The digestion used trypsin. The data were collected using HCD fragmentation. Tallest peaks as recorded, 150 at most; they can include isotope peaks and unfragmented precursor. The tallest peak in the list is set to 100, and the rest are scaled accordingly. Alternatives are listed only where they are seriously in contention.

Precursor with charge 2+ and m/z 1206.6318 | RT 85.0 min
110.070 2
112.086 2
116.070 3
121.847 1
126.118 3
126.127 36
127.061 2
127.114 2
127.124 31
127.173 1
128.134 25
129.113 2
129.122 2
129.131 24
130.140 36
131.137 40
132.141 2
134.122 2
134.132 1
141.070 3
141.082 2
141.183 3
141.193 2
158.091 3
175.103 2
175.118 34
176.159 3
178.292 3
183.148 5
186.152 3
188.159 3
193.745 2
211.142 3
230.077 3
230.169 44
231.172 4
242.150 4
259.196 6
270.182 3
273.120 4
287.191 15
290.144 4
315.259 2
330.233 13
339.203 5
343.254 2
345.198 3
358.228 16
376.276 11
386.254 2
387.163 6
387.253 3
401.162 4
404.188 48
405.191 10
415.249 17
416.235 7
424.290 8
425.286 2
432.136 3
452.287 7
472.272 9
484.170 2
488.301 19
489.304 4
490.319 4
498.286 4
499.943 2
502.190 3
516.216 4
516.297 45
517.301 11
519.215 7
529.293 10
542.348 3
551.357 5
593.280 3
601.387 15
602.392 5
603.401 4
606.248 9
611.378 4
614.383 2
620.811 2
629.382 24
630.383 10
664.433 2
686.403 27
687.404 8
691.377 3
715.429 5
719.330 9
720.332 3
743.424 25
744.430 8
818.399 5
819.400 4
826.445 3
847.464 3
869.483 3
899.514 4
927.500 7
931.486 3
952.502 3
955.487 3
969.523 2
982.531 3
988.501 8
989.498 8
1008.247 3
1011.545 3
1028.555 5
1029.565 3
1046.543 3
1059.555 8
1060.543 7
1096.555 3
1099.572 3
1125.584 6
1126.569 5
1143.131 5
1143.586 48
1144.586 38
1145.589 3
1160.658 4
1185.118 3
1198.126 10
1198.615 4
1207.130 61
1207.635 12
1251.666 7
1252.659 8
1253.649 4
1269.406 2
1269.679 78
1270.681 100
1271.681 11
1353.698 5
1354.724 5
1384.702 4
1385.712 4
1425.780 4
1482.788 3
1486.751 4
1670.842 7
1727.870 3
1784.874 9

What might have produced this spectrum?
(+229.16)-GAGTLGGPSTDPLAGLVLSDNDR
Certainty: high

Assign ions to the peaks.
175.118: y1, 290.144: y2, 404.188: y3, 519.215: y4, 606.248: y5, 719.330: y6, 818.399: y7, 931.486: y8, 988.501: y9, 1269.679: y12, 1384.702: y13, 287.191: b1, 358.228: b2, 415.249: b3, 516.297: b4, 629.382: b5, 686.403: b6, 743.424: b7, 927.500: b9, 1028.555: b10, 1143.586: b11, 158.091: y1-NH3, 273.120: y2-NH3, 387.163: y3-NH3, 502.190: y4-NH3, 1251.666: y12-H2O, 1252.659: y12-NH3, 498.286: b4-H2O, 1125.584: b11-H2O, 259.196: a1, 330.233: a2, 387.253: a3, 488.301: a4, 601.387: a5, 715.429: a7, 899.514: a9, 1198.126: parent-NH3++, 183.148: internal PL-CO, 211.142: internal PL, 230.077: internal DN, 242.150: internal LAG, 270.182: internal GLV, 339.203: internal PLAG, 432.136: internal SDND, 452.287: internal PLAGL, 551.357: internal PLAGLV, 112.086: imm(R-NH3), 129.113: imm(R), 230.169: cleaved tag, 126.118: reporter, 126.127: reporter, 127.124: reporter, 128.134: reporter, 129.131: reporter, 130.140: reporter, 131.137: reporter, 132.141: reporter isotope, 231.172: cleaved tag isotope, 405.191: y3 isotope, 489.304: a4 isotope, 517.301: b4 isotope, 602.392: a5 isotope, 630.383: b5 isotope, 687.404: b6 isotope, 720.332: y6 isotope, 744.430: b7 isotope, 819.400: y7 isotope, 989.498: y9 isotope, 1029.565: b10 isotope, 1144.586: b11 isotope, 1145.589: b11 2nd isotope, 1270.681: y12 isotope, 1271.681: y12 2nd isotope, 1385.712: y13 isotope

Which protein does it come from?
Mitogen-activated protein kinase 7 (Mapk7, Q9WVS8, Mus musculus), residues 544 to 566.

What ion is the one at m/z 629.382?
Peak m/z 629.382 -> b5: the first 5 residues (GAGTL), charge 1+.

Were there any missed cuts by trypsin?
No, none.